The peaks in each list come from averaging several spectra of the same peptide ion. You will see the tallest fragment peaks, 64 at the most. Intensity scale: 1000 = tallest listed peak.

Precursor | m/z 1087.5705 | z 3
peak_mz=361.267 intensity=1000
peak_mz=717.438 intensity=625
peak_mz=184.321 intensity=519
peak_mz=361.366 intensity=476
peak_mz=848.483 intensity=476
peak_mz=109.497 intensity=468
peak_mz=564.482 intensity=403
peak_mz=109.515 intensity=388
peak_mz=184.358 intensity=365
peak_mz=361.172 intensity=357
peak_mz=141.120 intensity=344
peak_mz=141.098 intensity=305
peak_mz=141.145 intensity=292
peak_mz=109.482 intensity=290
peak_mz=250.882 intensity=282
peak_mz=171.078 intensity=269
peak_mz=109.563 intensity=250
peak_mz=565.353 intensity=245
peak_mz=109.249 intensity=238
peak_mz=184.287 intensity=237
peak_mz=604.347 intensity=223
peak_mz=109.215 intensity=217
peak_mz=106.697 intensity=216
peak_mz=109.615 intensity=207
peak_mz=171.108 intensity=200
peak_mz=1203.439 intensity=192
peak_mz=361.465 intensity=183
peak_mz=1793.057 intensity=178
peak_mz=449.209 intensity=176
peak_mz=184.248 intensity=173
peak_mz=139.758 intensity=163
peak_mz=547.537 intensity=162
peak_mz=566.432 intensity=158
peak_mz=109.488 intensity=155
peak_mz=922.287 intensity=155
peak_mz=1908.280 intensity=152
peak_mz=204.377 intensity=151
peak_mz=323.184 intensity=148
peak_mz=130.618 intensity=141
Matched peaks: 565.353: y3, 604.347: b3, 717.438: b4, 848.483: b5
Suggested sequence: [iTRAQ8plex]-AIDLMYDAALVSSGFTPDNPAELGGK[iTRAQ8plex] - low

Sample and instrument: This sample is of Arabidopsis thaliana origin. Fragmentation mode: HCD.